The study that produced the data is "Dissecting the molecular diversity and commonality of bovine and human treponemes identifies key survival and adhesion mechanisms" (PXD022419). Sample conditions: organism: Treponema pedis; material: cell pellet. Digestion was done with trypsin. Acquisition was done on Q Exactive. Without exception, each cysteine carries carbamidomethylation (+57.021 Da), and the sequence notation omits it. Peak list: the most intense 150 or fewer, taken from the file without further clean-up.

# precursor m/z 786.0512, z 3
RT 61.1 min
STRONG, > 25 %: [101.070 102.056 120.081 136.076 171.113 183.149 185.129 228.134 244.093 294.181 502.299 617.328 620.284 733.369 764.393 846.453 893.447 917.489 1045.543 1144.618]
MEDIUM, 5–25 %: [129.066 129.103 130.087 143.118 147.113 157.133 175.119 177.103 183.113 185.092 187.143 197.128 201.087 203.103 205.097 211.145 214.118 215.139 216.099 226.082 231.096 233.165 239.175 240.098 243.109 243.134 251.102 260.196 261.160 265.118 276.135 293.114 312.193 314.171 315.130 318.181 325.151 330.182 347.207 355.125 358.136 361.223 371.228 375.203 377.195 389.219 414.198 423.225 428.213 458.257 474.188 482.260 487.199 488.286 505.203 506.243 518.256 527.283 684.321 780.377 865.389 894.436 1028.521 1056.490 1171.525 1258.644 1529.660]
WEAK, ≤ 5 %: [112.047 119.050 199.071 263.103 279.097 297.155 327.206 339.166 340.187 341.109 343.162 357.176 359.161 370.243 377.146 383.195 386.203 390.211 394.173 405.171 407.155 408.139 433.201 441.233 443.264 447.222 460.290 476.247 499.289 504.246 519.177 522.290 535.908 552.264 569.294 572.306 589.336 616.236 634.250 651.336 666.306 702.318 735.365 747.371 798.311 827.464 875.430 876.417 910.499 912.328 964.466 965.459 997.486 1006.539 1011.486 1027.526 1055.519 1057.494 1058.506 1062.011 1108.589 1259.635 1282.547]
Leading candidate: VAGFIEPITEQDYEFDNQIK (0.99)
Mods: none | Molecular formula: C107H158N24O36 | Calculated mass: 2355.1271 Da | Bond coverage: 13 of 19 | Source protein: Elongation factor G (fusA-2, S6A423) | Observed mass: 2355.132 Da | Residues whose order the peaks leave open: V1-A2, P7-I8, T9-Q11, F15-D16, N17-Q18
Interpreted peaks:
101.070 imm Q
102.056 imm E
120.081 imm F
129.103 y1-H2O
130.087 y1-NH3
136.076 imm Y
143.118 a2
147.113 y1
171.113 b2
228.134 b3
260.196 y2
276.135 internal AGF
294.181 internal PIT-H2O
312.193 internal PIT
318.181 internal GFI
340.187 internal IEP
347.207 a4
358.136 internal DNQ
370.243 y3-H2O
371.228 y3-NH3
375.203 b4
377.146 internal FDN
389.219 internal AGFI
407.155 internal QDY
408.139 internal DYE
441.233 internal EPIT
447.222 y7²⁺
460.290 a5
488.286 b5
502.299 y4
505.203 internal FDNQ
569.294 internal PITEQ
589.336 a6
617.328 b6
684.321 internal PITEQD
747.371 y6-NH3
764.393 y6
780.377 precursor-NH3³⁺
827.464 b8
875.430 y7-H2O
910.499 b9-H2O
1056.490 y8
1057.494 y8 iso1
1171.525 y9
1282.547 y10-NH3
1529.660 y12